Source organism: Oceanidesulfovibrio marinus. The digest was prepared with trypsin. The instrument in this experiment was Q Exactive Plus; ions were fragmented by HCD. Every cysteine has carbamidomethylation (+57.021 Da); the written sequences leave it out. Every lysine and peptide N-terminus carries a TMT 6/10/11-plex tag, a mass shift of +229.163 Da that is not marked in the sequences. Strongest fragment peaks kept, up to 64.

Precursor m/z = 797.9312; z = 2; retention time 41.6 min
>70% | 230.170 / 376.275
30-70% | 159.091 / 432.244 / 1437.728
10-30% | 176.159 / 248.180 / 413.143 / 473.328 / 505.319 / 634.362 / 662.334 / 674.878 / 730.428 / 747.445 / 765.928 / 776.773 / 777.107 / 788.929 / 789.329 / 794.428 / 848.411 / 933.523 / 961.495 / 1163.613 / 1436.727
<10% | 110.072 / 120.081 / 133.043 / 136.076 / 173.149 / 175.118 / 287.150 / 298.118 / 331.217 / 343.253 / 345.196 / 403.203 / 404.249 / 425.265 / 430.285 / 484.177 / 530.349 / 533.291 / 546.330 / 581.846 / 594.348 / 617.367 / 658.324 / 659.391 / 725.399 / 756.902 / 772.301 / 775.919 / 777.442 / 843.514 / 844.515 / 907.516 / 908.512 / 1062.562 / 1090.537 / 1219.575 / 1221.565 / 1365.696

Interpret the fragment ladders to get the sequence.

Precursor: m/z 797.9312; charge: 2+; neutral mass: 1593.848 Da.

Take water plus a proton (19.018) as the start and read the y series from the C-terminus:
y1 376.275: +357.257 = K(+229.16)
y2 505.319: +129.044 = E
y3 634.362: +129.043 = E
y4 747.445: +113.083 = L/I
y5 933.523: +186.078 = W
y6 1062.562: +129.039 = E
y7 1163.613: +101.051 = T
The gap from the last y ion to the whole peptide (MH+) is 431.24, which corresponds to perhaps A + M, or T + T, after taking off the terminal +229.16 (order unknown)

b series read N-terminus first; origin at a proton (1.007):
b? 432.244: +431.237 = perhaps A + M, or D + S, after taking off the terminal +229.16 (order unknown)
b? 533.291: +101.047 = T
b? 662.334: +129.043 = E
b? 848.411: +186.077 = W
b? 961.495: +113.084 = L/I
b? 1090.537: +129.042 = E
b? 1219.575: +129.038 = E
Between the last b ion and the whole peptide (MH+ - H2O): 357.27 = K(+229.16)

The steps fix [431.237]TEWLEEK, where a mass stands for residues that they leave open. L is written for L/I.

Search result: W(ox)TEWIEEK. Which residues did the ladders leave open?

The gap of 431.237 is (tmt)-W(ox), calculated 431.237.
Calculated mass 1593.844 Da; observed 1593.848 Da.

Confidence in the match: 0.90
Ion assignments: 159.091 immonium W, 230.170 whole tag, 376.275 y1, 404.249 a1, 432.244 b1, 505.319 y2, 533.291 b2, 634.362 y3, 662.334 b3, 747.445 y4, 788.929 parent-H2O(2+), 848.411 b4, 933.523 y5, 961.495 b5, 1062.562 y6, 1090.537 b6, 1163.613 y7, 1219.575 b7